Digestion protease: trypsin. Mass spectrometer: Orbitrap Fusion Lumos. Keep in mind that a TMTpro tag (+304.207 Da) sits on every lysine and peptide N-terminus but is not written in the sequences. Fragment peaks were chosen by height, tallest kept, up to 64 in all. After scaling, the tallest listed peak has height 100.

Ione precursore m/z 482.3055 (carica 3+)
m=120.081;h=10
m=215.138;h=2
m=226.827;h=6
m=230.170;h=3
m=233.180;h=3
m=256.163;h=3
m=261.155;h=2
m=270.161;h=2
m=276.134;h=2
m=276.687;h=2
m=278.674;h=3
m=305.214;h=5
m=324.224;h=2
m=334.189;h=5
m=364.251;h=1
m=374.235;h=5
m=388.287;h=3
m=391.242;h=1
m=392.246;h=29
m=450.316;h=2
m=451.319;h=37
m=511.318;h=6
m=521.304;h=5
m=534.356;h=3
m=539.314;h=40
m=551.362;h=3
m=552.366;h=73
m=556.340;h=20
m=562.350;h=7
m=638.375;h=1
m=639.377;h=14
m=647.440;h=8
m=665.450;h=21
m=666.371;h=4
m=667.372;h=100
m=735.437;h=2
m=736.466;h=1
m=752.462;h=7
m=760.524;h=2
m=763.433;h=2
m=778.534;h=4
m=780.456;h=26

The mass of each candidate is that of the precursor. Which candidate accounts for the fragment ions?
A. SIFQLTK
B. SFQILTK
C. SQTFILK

B; SFQILTK. How many b and y ions match? 6 for A, 9 for B and 2 for C.

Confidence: 0.99
Annotated peaks: y(1) (451.319), y(2) (552.366), y(2)++ (276.687), y(3) (665.450), y(4) (778.534), b(1) (392.246), b(2) (539.314), b(3) (667.372), b(4) (780.456), y(2)-H2O (534.356), y(3)-H2O (647.440), y(3)-H2O++ (324.224), y(4)-H2O (760.524), b(2)-H2O (521.304), b(4)-NH3 (763.433), a(1) (364.251), a(2) (511.318), a(3) (639.377), a(4) (752.462), LT internal (215.138), FQ internal (276.134), Imm-F (120.081), intact tag (305.214)